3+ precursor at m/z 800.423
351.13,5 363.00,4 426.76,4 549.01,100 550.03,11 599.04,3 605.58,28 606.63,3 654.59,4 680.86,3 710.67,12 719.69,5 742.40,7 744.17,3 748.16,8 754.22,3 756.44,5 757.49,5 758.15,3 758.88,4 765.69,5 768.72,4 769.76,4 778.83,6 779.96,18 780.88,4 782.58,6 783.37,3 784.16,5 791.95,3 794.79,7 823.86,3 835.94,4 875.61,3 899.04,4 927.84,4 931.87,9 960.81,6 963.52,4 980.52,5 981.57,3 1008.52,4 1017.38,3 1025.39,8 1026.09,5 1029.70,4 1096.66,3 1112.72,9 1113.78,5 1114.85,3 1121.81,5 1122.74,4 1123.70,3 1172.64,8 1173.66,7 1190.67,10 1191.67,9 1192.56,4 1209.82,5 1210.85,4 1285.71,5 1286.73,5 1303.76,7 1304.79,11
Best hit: not identified
Precursor neutral mass: 2398.247 Da

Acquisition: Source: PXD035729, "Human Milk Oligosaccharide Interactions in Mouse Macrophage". This sample is of Mus musculus origin. Experimental condition: strain: RAW 264.7; material: macrophage cells; extract: streptavidin enrichment of probe-crosslinked proteins. The protein sample was treated with trypsin for digestion. Precursor fragmentation: CID. Fragment masses are of low resolution, good to about 0.5 m/z.